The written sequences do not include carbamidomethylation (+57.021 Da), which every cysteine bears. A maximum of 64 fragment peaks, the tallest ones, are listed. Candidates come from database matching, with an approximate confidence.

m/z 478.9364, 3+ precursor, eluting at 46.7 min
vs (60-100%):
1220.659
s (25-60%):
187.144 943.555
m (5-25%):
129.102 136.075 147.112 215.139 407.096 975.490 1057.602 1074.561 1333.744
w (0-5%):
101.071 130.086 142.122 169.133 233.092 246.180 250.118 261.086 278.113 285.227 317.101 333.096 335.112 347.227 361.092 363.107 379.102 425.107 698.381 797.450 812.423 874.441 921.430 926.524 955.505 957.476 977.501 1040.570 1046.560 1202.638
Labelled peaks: 147.112 y1 +K, 246.180 y2 +V, 347.227 y3 +T, 943.555 y8, 1057.602 y9 +N, 1220.659 y10 +Y, 1333.744 y11 +L, 215.139 b2 +TL, 874.441 b7, 975.490 b8 +T, 129.102 y1-H2O, 130.086 y1-NH3, 926.524 y8-NH3, 1040.570 y9-NH3, 957.476 b8-H2O, 187.144 a2, 250.118 YN-CO internal, 278.113 YN internal, 698.381 PERTIT internal, 136.075 Imm-Y
Proposed peptides:
1) TLYNPERTITVK | confident
Mods: none
Chemical formula: C64H107N17O20
Theoretical neutral mass: 1433.7878 Da
Intensity explained: 84%
Bonds covered: 9 of 11
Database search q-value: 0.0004
Stretches of unproven order: P5-R7

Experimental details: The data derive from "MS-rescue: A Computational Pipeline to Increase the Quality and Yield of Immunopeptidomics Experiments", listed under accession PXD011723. Species sampled: Homo sapiens. Enzyme: none (no digestion step). These spectra were measured on Orbitrap Fusion Lumos.